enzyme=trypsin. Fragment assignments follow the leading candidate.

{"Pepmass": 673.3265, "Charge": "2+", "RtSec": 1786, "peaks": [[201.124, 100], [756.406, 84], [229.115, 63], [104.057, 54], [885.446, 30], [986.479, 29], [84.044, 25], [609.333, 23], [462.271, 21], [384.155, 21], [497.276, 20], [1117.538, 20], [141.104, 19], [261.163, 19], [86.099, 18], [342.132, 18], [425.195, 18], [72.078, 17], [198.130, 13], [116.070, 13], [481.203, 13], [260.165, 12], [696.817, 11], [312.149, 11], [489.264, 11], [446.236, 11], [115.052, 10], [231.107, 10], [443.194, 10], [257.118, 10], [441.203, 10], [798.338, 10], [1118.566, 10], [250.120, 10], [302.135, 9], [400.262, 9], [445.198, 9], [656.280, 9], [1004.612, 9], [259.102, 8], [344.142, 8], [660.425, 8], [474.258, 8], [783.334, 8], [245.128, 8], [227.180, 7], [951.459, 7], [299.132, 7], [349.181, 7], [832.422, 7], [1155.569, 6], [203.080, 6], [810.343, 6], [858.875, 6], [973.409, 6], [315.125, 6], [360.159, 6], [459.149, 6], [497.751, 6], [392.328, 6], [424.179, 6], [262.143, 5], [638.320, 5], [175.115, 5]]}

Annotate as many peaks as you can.
175.115  y1
262.143  y2
349.181  y3
462.271  y4
609.333  y5
756.406  y6
885.446  y7
986.479  y8
1117.538  y9
229.115  b2
360.159  b3
245.128  y2-NH3
443.194  b4-H2O
201.124  a2
261.163  int(FL)
424.179  int(EFF)
84.044  immonium E-H2O
86.099  immonium L/I

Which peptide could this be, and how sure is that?
DIMTEFFLSSR, confident

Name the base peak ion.
m/z 201.124 corresponds to a2, i.e. the first 2 residues (DI), charge 1+, minus CO.

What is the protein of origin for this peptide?
Uncharacterized protein LOC102654965 (102654965, A0A7M7IKL3), residues 1150 to 1160.

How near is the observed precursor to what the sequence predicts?
Against the calculated m/z of 673.3265, the error is 0.0 ppm.

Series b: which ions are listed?
b2 and b3.